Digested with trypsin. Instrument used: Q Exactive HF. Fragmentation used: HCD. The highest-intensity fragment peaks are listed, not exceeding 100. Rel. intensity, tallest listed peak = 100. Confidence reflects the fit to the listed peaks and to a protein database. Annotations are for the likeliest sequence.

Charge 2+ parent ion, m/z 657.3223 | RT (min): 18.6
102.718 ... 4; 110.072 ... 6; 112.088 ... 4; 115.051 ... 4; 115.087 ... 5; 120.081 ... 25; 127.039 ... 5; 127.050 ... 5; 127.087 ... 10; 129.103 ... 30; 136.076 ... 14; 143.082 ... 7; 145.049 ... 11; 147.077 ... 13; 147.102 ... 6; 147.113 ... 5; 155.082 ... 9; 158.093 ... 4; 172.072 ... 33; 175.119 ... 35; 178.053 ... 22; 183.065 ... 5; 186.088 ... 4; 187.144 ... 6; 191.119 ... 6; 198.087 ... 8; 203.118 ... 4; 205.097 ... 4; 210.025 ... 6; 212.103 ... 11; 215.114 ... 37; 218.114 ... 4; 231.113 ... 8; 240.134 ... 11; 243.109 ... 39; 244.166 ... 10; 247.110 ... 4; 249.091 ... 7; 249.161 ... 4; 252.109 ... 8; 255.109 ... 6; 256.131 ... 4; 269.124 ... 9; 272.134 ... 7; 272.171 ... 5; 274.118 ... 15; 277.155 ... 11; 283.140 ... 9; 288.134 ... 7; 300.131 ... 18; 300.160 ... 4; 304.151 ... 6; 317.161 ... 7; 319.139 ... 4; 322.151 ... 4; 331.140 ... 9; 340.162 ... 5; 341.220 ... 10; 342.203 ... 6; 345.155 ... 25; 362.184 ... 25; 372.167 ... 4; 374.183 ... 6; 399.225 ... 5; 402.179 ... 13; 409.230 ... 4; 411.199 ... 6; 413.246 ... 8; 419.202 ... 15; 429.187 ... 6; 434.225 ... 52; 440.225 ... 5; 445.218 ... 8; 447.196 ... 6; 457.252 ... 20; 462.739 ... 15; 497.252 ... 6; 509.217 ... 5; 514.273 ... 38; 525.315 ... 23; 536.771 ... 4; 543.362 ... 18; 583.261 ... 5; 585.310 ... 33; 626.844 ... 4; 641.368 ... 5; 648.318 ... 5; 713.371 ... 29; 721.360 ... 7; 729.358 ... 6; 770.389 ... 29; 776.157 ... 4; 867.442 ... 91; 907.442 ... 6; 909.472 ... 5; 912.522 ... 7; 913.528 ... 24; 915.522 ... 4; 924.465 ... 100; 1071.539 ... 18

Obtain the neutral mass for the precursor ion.
The neutral mass is 1312.630 Da, from (m/z − 1.00728) × 2.

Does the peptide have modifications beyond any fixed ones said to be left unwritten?
No modification to report.

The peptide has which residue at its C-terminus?
Arginine, R.

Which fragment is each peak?
y1 175.119, y4 457.252, y5 514.273, y6 585.310, y8 713.371, y9 770.389, y10 867.442, y10^2 434.225, y11 924.465, y11^2 462.739, y12 1071.539, b2 115.051, b3 172.072, b4 243.109, b6 447.196, y1-NH3 158.093, y4-NH3 440.225, y5-NH3 497.252, y11-NH3 907.442, b5-H2O 372.167, b6-H2O 429.187, b8-H2O 583.261, a4 215.114, a6 419.202, parent-H2O^2 648.318, internal AA-CO 115.087, internal GP-CO 127.087, internal AA 143.082, internal GP 155.082, internal GQ 186.088, internal FG 205.097, internal GPG 212.103, internal GPGG 269.124, internal PGQ 283.140, internal GPGQ 340.162, internal PGGAAG 411.199, immonium R-NH3 112.088, immonium F 120.081

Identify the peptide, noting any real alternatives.
#1 GGGAFGPGGAAGPGQR (99%)

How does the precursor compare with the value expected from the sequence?
The mass error is +2.1 ppm, as the calculated m/z is 657.3209.

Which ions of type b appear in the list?
b2, b3, b4 and b6.